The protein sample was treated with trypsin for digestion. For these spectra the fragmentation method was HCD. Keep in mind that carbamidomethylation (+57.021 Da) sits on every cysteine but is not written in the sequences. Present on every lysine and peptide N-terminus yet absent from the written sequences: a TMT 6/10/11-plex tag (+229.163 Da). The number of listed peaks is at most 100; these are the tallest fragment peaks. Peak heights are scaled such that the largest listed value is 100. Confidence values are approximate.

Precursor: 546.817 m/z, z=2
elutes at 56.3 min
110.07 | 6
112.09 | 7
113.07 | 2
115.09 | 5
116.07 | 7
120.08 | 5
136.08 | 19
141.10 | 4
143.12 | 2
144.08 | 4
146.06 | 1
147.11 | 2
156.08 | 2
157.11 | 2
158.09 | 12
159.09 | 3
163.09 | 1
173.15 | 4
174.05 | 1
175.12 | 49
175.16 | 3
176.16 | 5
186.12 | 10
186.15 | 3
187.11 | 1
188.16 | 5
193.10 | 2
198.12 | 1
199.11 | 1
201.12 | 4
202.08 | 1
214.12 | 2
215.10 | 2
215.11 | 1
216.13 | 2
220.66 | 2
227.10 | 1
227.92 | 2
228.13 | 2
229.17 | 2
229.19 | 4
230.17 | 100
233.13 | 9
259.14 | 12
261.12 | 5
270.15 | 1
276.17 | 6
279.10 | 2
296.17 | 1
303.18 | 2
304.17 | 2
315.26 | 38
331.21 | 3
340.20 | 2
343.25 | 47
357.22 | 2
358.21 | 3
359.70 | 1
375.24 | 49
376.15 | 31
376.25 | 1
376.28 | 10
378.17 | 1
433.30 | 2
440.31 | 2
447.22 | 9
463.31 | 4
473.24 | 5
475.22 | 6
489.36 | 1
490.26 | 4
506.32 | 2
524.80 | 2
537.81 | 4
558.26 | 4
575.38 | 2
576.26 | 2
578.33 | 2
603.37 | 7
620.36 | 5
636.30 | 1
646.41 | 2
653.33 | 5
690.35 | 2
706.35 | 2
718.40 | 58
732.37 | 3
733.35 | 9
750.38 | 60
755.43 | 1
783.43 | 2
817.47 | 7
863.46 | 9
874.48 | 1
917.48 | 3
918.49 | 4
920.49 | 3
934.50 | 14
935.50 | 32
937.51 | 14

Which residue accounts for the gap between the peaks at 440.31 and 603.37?
The spacing comes out at 163.06. That corresponds to tyrosine (Y), residue mass 163.06.

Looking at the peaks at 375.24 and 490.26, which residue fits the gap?
A residue mass of 115.03, that of aspartate (D), matches the observed gap of 115.02.

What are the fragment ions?
175.12: y1 +R
276.17: y2 +T
375.24: y3 +V
490.26: y4 +D
653.33: y5 +Y
750.38: y6 +P
343.25: b1 +L
440.31: b2 +P
603.37: b3 +Y
718.40: b4 +D
817.47: b5 +V
157.11: y1-H2O
158.09: y1-NH3
259.14: y2-NH3
357.22: y3-H2O
358.21: y3-NH3
473.24: y4-NH3
636.30: y5-NH3
732.37: y6-H2O
733.35: y6-NH3
315.26: a1
575.38: a3
537.81: p-H2O++
187.11: internal DV-CO
201.12: internal VT
215.10: internal DV
233.13: internal PY-CO
261.12: internal PY
279.10: internal YD
376.15: internal PYD
378.17: internal YDV
475.22: internal PYDV
576.26: internal PYDVT
112.09: imm. R-NH3
136.08: imm. Y
230.17: whole tag

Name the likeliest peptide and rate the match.
LPYDVTR
Probability: 0.99
Could also be: -

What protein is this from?
Histone lysine demethylase PHF8 (PHF8, Q9UPP1), residues 48 to 54 (other genes whose proteins hold it: 1).

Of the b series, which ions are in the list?
b1, b2, b3, b4 and b5.